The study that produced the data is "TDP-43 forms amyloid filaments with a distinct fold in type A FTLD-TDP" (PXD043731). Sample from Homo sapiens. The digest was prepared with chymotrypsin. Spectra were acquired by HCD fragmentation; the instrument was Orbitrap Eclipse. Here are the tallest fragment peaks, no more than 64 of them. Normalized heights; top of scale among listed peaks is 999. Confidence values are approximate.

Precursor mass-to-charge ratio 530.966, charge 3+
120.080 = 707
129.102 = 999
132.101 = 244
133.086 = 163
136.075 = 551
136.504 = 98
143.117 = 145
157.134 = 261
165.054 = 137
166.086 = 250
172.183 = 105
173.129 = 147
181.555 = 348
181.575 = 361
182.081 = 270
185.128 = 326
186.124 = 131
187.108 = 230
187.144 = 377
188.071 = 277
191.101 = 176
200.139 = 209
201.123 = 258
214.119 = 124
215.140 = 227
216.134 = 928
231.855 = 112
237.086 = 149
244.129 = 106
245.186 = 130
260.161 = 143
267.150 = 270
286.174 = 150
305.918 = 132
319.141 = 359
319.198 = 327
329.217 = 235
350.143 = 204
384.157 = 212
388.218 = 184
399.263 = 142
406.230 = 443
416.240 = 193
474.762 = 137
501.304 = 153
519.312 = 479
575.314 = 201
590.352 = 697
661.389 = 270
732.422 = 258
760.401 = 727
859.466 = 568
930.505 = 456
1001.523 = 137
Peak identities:
y2 +TA: 191.101
y3 +K: 319.198
y4 +S: 406.230
y5 +I: 519.312
y5 2+: 260.161
y6 +A: 590.352
y7 +A: 661.389
y8 +A: 732.422
b2 +AK: 200.139
b5 +DFL: 575.314
b8 +AGG: 760.401
b9 +V: 859.466
b10 +A: 930.505
y4-H2O: 388.218
y5-H2O: 501.304
int(GGV): 214.119
int(ISK): 329.217
immonium F: 120.080
Best candidate: AKDFLAGGVAAAISKTA
Reliability: 0.99
Could also be: none close
Modifications: none
Chemical formula: C71H119N19O22
Cleavages seen: 10 of 16
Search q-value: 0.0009
Protein: ADP/ATP translocase 2 (SLC25A5, P05141)
Observed mass: 1589.876 Da
Termini: one end was not made by the enzyme